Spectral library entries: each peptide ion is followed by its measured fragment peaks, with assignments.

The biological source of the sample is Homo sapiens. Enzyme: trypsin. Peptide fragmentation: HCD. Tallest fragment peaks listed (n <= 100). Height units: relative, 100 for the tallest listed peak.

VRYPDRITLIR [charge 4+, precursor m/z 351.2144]
1. (184.133 5%)
2. (185.103 2%)
3. (197.128 2%)
4. (199.181 2%)
5. (202.107 12%)
6. (216.123 13%)
7. (219.080 2%)
8. (219.149 7%)
9. (235.109 2%)
10. (239.150 21%) (b2-NH3)
11. (247.076 2%)
12. (250.154 42%)
13. (250.656 100%)
14. (256.176 15%) (b2)
15. (263.103 2%)
16. (263.163 1%)
17. (263.664 4%)
18. (271.176 3%) (y2-NH3)
19. (272.171 3%)
20. (279.678 1%)
21. (288.203 23%) (y2)
22. (291.507 1%)
23. (324.218 3%)
24. (325.221 3%)
25. (328.539 5%) (y8³⁺)
26. (334.524 1%) (b8³⁺)
27. (341.242 2%)
28. (342.247 3%)
29. (345.197 26%)
30. (380.217 2%)
31. (382.709 1%)
32. (386.264 14%) (y6²⁺)
33. (391.245 3%) (a3)
34. (394.215 15%) (b6²⁺)
35. (401.287 8%) (y3)
36. (402.211 2%) (b3-NH3)
37. (402.711 25%)
38. (419.241 9%) (b3)
39. (428.237 4%)
40. (428.925 1%)
41. (429.249 4%)
42. (434.926 23%) (y10³⁺)
43. (436.756 2%)
44. (437.749 2%)
45. (443.778 16%) (y7²⁺)
46. (448.771 2%)
47. (450.265 2%)
48. (450.759 4%) (b7²⁺)
49. (458.261 2%)
50. (459.270 7%)
51. (460.273 11%)
52. (468.283 2%)
53. (468.789 3%)
54. (476.245 46%)
55. (479.272 7%)
56. (483.296 2%) (y8-H2O²⁺)
57. (483.792 2%) (y8-NH3²⁺)
58. (487.283 7%)
59. (492.307 25%) (y8²⁺)
60. (501.280 12%) (b8²⁺)
61. (502.341 3%) (y4)
62. (532.255 2%) (RYPD internal)
63. (541.323 4%)
64. (543.824 3%)
65. (555.326 1%)
66. (573.841 3%) (y9²⁺)
67. (615.420 3%) (y5)
68. (622.359 1%)
69. (631.322 3%) (b5)
70. (648.322 2%)
71. (672.362 3%)
72. (696.405 1%) (PDRITL internal)
73. (787.389 3%)
74. (795.388 2%)
Conf.: 0.99